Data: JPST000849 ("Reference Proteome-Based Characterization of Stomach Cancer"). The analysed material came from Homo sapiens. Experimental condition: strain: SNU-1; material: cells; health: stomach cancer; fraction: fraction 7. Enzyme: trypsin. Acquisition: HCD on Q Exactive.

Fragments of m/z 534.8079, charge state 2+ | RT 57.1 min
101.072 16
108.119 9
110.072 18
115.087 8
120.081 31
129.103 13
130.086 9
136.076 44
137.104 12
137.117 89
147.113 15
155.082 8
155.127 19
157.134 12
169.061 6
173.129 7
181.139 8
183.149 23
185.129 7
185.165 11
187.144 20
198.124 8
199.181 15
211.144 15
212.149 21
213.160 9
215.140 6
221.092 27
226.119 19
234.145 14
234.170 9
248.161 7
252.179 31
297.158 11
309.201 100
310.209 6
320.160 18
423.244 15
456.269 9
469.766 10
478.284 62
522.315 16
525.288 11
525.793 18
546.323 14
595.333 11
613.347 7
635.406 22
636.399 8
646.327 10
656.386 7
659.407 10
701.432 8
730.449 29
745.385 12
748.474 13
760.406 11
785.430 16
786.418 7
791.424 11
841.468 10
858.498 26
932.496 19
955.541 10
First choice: K(+8)FESLFPGK(+8)
Probability: 0.99
Also possible: none
Mods: a heavy SILAC label on K1 and a heavy SILAC label on K9
Elemental formula: C39[13C]12H77N7[15N]4O13
Calculated mass: 1067.5986 Da
Share of listed intensity explained: 31%
Bonds covered: 7 of 8
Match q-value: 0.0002
Observed mass: 1067.601 Da
Stretches of unproven order: S4-L5
Peak annotations:
101.072 16 ?
108.119 9 ?
110.072 18 ?
115.087 8 ?
120.081 31 imm F
129.103 13 ?
130.086 9 ?
136.076 44 ?
137.104 12 ?
137.117 89 y1-H2O
147.113 15 ?
155.082 8 ?
155.127 19 y1
157.134 12 ?
169.061 6 ?
173.129 7 ?
181.139 8 ?
183.149 23 ?
185.129 7 ?
185.165 11 ?
187.144 20 ?
198.124 8 ?
199.181 15 ?
211.144 15 ?
212.149 21 y2
213.160 9 ?
215.140 6 ?
221.092 27 ?
226.119 19 ?
234.145 14 ?
234.170 9 ?
248.161 7 ?
252.179 31 ?
297.158 11 ?
309.201 100 y3
310.209 6 ?
320.160 18 ?
423.244 15 ?
456.269 9 y4
469.766 10 ?
478.284 62 ?
522.315 16 ?
525.288 11 ?
525.793 18 ?
546.323 14 ?
595.333 11 b5-H2O
613.347 7 b5
635.406 22 ?
636.399 8 ?
646.327 10 ?
656.386 7 y6
659.407 10 ?
701.432 8 ?
730.449 29 ?
745.385 12 ?
748.474 13 ?
760.406 11 b6
785.430 16 y7
786.418 7 ?
791.424 11 ?
841.468 10 ?
858.498 26 ?
932.496 19 y8
955.541 10 ?